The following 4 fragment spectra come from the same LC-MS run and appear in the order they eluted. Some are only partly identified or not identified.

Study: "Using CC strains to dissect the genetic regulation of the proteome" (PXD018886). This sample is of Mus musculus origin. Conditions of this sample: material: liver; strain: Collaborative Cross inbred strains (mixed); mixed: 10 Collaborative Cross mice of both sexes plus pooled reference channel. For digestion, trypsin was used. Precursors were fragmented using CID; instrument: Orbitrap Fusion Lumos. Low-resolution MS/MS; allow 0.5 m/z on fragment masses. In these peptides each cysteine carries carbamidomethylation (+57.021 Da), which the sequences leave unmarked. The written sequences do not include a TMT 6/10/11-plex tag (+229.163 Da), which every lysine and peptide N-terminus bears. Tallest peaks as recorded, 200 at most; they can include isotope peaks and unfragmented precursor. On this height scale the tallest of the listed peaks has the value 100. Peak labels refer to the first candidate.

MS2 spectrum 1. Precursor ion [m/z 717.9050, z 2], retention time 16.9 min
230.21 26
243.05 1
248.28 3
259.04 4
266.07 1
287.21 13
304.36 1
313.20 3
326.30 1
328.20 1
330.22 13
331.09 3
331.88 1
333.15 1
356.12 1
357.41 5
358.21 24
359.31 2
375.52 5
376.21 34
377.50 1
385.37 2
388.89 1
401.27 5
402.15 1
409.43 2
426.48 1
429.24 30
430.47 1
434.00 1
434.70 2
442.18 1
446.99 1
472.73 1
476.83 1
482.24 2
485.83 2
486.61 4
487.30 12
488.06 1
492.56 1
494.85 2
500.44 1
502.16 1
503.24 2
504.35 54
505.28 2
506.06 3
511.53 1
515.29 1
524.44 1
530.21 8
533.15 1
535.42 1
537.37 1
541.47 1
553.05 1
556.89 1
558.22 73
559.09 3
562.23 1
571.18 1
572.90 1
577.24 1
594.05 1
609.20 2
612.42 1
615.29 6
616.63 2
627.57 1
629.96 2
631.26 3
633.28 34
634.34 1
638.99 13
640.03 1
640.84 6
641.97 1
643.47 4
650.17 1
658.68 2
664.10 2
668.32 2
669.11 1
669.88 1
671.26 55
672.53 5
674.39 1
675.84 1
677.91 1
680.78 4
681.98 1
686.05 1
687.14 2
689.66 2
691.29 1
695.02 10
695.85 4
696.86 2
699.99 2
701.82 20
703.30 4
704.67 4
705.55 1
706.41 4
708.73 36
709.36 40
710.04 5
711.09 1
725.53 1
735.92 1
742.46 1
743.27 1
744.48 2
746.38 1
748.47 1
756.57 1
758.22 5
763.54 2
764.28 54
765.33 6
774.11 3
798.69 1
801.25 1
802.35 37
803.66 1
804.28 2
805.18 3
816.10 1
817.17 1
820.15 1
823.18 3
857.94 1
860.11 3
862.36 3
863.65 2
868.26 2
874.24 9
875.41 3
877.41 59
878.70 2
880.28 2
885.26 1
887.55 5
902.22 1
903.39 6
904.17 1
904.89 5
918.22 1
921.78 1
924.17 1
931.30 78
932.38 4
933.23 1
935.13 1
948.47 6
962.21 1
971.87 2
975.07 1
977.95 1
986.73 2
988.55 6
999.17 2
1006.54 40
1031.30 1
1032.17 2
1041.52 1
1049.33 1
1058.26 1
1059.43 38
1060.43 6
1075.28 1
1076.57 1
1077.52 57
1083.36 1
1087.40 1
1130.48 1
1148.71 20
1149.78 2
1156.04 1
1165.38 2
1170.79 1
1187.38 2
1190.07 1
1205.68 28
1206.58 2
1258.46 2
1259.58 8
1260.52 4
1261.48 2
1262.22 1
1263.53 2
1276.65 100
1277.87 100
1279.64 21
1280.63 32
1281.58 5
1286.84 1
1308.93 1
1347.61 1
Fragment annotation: 931.30 = b(7), 558.22 = b(4), 877.41 = y(5), 1077.52 = y(7), 671.26 = b(5), 764.28 = y(4), 504.35 = y(2), 1006.54 = y(6), 1059.43 = b(8), 802.35 = b(6), 708.73 = precursor-18^2+, 376.21 = y(1), 633.28 = y(3), 429.24 = b(3), 358.21 = b(2), 1148.71 = y(8), 287.21 = b(1), 330.22 = a(2), 487.30 = y(2)-17, 530.21 = a(4) or y(7)-18^2+, 988.55 = y(6)-18, 615.29 = y(3)-18, 903.39 = a(7), 765.33 = y(4) 13C, 401.27 = a(3), 259.04 = a(1), 932.38 = b(7) 13C, 559.09 = b(4) 13C, 505.28 = y(2) 13C, 359.31 = b(2) 13C, 1149.78 = y(8) 13C, 634.34 = y(3) 13C
Best candidate: GAAELMQ(+0.98)QK (99%)
Elemental formula: C56[13C]8H109N13[15N]2O19S
Precursor neutral mass: 1433.795 Da

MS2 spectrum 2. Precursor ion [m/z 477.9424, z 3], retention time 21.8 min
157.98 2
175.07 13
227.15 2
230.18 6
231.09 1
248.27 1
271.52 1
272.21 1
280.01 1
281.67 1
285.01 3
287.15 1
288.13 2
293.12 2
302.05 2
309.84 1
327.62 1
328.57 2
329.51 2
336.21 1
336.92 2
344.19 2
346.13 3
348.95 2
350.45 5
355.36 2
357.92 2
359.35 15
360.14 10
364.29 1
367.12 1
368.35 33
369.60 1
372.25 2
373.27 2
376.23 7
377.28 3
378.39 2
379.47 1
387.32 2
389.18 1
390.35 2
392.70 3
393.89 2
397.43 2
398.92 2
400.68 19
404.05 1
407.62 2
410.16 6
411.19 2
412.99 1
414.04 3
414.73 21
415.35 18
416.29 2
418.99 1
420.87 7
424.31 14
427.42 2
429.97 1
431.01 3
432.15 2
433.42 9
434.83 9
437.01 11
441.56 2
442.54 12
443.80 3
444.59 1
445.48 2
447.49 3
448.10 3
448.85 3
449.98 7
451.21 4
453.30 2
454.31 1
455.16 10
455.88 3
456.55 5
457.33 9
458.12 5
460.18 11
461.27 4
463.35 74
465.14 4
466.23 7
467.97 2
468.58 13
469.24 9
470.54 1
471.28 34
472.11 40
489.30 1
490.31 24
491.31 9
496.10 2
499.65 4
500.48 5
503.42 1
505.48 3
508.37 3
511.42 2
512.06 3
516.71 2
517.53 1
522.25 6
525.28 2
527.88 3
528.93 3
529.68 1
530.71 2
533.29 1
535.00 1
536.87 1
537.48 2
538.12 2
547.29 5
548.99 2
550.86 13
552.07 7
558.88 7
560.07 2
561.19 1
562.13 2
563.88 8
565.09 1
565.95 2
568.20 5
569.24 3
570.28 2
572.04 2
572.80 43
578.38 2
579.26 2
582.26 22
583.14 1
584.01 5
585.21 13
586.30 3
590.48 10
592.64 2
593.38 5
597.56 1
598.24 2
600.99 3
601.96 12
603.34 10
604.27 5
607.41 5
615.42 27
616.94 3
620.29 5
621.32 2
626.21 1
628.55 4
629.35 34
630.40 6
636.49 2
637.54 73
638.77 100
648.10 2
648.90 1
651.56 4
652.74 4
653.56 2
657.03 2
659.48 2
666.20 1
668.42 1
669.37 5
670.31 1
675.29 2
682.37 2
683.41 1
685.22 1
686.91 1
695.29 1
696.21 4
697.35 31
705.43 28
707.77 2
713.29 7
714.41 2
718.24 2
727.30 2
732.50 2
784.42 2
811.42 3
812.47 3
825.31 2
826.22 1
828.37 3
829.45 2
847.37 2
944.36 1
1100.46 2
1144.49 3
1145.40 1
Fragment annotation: nothing assigned
Best candidate: unassigned
Precursor neutral mass: 1430.805 Da

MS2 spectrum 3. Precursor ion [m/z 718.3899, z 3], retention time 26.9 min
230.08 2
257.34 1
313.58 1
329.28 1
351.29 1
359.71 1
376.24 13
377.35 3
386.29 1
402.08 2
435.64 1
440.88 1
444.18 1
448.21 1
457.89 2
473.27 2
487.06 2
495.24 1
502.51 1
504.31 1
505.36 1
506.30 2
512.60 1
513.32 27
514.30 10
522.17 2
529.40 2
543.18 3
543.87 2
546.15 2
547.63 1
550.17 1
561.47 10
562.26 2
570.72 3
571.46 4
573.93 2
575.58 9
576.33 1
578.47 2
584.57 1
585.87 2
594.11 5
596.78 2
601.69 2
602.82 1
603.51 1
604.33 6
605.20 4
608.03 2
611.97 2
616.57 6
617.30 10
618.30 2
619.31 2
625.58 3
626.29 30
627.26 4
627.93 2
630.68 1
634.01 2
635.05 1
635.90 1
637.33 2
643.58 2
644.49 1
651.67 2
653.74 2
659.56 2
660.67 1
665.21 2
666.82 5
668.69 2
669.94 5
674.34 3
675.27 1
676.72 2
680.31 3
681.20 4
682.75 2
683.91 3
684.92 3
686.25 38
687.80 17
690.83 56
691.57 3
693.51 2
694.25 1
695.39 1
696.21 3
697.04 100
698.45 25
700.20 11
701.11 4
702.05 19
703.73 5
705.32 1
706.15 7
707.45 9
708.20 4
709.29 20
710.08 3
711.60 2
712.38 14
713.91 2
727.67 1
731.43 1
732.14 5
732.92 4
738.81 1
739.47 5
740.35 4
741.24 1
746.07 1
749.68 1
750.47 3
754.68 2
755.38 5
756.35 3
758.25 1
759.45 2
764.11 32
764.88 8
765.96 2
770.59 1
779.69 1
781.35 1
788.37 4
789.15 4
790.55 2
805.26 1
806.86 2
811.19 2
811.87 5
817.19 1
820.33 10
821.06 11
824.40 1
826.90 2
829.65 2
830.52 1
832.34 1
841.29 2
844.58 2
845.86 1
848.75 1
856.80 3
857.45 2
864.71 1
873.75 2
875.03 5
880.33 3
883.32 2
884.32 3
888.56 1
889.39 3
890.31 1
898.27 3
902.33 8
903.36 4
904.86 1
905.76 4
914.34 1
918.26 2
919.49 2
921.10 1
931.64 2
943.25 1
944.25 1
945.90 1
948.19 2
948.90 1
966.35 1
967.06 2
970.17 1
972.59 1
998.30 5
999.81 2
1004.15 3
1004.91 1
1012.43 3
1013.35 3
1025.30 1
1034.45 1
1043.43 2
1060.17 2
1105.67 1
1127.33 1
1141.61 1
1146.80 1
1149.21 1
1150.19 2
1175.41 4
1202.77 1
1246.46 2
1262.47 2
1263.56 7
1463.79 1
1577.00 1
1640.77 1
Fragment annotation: 764.11 = b(10)^2+, 626.29 = y(3), 513.32 = y(2), 698.45 = b(9)-18^2+, 709.29 = y(9)^2+, 712.38 = precursor-18^3+, 376.24 = y(1), 700.20 = y(9)-18^2+ or y(9)-17^2+, 514.30 = y(2) 13C, 820.33 = b(11)^2+, 707.45 = b(9)^2+, 575.58 = b(7)^2+, 739.47 = y(4), 627.26 = y(3) 13C, 377.35 = y(1) 13C, 1012.43 = b(6), 883.32 = b(5), 790.55 = y(10)^2+
Best candidate: LTEYM(+15.99)EHTYLIHK as its M+1 isotope (99%)
Elemental formula: C93[13C]8H156N20[15N]2O27S
Precursor neutral mass: 2152.148 Da (M+1 peak)

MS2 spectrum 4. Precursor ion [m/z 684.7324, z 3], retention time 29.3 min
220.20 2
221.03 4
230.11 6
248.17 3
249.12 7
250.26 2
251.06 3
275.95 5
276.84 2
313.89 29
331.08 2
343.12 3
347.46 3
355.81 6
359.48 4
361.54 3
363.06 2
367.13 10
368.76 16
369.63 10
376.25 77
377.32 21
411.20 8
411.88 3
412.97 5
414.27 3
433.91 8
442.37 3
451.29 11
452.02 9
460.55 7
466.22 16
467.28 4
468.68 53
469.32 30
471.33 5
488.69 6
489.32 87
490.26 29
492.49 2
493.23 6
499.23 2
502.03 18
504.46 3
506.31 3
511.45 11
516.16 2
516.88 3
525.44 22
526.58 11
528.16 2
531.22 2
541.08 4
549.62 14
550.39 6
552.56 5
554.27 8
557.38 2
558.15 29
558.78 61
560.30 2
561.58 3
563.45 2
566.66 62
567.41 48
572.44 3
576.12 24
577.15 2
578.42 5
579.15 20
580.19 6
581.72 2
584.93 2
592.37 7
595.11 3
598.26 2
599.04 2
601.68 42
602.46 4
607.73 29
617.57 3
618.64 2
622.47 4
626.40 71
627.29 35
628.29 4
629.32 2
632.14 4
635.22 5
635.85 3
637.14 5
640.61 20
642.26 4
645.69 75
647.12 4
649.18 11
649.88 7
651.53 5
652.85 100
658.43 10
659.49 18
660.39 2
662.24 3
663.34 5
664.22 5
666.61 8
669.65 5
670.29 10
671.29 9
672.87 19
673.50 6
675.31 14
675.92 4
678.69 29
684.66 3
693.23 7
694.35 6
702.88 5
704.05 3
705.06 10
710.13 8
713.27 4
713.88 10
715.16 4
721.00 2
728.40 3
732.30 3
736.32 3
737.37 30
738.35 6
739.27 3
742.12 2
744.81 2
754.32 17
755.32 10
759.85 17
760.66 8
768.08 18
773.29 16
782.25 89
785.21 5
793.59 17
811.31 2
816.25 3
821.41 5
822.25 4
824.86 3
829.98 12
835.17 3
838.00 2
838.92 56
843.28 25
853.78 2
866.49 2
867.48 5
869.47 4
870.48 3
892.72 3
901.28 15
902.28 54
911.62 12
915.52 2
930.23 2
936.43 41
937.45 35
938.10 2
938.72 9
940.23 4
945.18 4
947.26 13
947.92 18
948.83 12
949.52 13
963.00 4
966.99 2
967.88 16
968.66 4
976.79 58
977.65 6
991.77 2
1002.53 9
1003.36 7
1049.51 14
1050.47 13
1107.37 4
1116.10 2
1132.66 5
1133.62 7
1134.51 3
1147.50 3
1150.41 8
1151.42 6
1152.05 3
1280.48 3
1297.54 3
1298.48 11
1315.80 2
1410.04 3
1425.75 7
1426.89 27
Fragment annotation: 782.25 = b(11)^2+, 489.32 = y(2), 376.25 = y(1), 626.40 = y(3), 558.78 = y(7)^2+, 838.92 = b(12)^2+, 468.68 = b(6)^2+, 936.43 = b(6), 627.29 = y(3) 13C, 737.37 = y(10)^2+, 490.26 = y(2) 13C, 313.89 = y(3)^2+, 678.69 = precursor-18^3+, 843.28 = y(12)^2+, 576.12 = b(8)^2+, 525.44 = b(7)^2+, 377.32 = y(1) 13C, 502.03 = y(6)^2+, 754.32 = y(4), 793.59 = y(11)^2+, 466.22 = b(2), 901.28 = y(5), 675.31 = b(4)-18, 1049.51 = b(7), 451.29 = y(5)^2+, 367.13 = b(1), 755.32 = y(4) 13C, 713.88 = b(10)^2+, 1002.53 = y(6), 411.20 = b(5)^2+ or y(8)^3+, 1425.75 = b(10), 821.41 = b(5), 467.28 = b(2) 13C
Best candidate: HVLNQDLTFQHIK as its M+1 isotope (98%)
Elemental formula: C88[13C]8H153N23[15N]2O24
Precursor neutral mass: 2051.175 Da (M+1 peak)